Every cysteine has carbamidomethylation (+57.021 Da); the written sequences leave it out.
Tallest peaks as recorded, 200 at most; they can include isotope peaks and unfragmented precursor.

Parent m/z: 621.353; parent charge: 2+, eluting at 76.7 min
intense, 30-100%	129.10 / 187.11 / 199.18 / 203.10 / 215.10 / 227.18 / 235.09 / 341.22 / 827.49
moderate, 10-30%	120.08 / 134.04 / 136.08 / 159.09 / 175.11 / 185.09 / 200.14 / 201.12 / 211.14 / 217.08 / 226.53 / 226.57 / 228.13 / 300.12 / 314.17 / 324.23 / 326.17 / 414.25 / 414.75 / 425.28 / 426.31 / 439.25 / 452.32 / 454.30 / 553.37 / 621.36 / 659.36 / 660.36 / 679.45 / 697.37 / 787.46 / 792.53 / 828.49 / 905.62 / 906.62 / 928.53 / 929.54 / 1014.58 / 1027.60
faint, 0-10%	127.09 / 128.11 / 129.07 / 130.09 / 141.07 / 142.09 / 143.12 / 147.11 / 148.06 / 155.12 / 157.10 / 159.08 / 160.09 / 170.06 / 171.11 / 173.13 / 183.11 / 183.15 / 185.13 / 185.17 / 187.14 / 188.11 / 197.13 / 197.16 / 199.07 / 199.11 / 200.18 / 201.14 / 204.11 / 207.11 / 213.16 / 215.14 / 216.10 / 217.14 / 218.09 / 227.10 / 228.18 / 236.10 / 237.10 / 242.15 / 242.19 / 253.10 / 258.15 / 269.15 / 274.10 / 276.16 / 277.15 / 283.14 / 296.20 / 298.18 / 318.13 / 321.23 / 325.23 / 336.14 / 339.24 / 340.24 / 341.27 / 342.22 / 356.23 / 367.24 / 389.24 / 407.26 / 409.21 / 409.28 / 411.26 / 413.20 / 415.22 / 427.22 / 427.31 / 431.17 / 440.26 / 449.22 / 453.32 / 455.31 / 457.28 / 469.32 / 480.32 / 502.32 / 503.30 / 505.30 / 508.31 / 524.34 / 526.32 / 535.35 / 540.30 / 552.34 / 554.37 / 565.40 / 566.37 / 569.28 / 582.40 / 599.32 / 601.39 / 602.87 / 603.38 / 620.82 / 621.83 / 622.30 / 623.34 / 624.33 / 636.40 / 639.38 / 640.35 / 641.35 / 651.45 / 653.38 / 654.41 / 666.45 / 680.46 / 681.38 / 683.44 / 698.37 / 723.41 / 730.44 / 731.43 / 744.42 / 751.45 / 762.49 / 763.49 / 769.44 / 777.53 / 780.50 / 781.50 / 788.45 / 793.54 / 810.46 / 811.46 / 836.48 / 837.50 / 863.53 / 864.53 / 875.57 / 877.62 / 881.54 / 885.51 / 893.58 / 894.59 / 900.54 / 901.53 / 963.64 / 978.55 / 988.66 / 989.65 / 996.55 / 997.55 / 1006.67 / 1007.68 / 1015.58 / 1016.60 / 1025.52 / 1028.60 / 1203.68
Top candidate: DVVTPEVLLEK, probability 99%
Modified residues: none | Monoisotopic mass: 1240.6915 Da | Backbone bonds with an ion: 9 of 10 | Protein match: Large ribosomal subunit protein uL15 (rplO, H9UD78) | Protein positions: 94-104 | Protein's organism: Fervidobacterium pennivorans | Precursor neutral mass: 1240.691 Da | Residues whose order the peaks leave open: D1-V2
Ion assignments: {"147.11": "y1", "276.16": "y2", "389.24": "y3", "502.32": "y4", "601.39": "y5", "730.44": "y6", "827.49": "y7", "414.25": "y7^2", "928.53": "y8", "1027.60": "y9", "215.10": "b2", "314.17": "b3", "415.22": "b4", "129.10": "y1-H2O", "130.09": "y1-NH3", "258.15": "y2-H2O", "810.46": "y7-NH3", "505.30": "y9-H2O^2", "187.11": "a2", "298.18": "internal VTP", "326.17": "internal PEV", "427.22": "internal VTPE", "439.25": "internal PEVL", "552.34": "internal PEVLL", "681.38": "internal PEVLLE", "188.11": "a2 iso1", "216.10": "b2 iso1", "414.75": "y7^2 iso1", "440.26": "internal PEVL iso1", "811.46": "y7-NH3 iso1", "828.49": "y7 iso1", "929.54": "y8 iso1", "1028.60": "y9 iso1"}

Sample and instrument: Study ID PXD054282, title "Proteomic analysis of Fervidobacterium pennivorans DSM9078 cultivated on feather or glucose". Organism of origin: Fervidobacterium pennivorans DSM 9078. Recorded for this sample: strain: DSM 9078; genome: CP003260. Peptides were produced with trypsin as the protease. The data come from Orbitrap Exploris 480.